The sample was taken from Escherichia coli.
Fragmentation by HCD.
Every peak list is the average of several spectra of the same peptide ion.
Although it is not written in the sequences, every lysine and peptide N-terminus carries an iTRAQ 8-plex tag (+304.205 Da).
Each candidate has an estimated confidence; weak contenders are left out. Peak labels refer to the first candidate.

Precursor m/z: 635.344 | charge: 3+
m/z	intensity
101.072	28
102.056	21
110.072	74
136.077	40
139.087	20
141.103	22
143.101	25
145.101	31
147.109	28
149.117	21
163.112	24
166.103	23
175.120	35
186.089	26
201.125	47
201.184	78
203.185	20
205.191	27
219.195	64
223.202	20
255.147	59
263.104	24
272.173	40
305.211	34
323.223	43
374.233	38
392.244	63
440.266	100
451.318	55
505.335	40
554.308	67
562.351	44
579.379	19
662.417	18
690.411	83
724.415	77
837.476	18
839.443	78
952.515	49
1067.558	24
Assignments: 175.120 (y1 +R); 272.173 (y2 +P); 440.266 (y4 +PA); 554.308 (y5 +N); 724.415 (y7 +GI); 839.443 (y8 +D); 1067.558 (y10 +N[Deamidated]L); 392.244 (b1 +S); 505.335 (b2 +L); 562.351 (b3 +G); 690.411 (b4 +Q); 837.476 (b5 +F); 952.515 (b6 +N[Deamidated]); 255.147 (y2-NH3); 662.417 (a4); 186.089 (internal GQ); 263.104 (internal FN[Deamidated]); 101.072 (imm Q); 305.211 (intact tag)
Candidate peptides:
1. SLGQFN[Deamidated]LDGINPAPR, probability 99%
Modified residues: deamidation on N6
Calculated monoisotopic mass: 1903.0106 Da
Order not shown by the fragments: G9-I10, P12-A13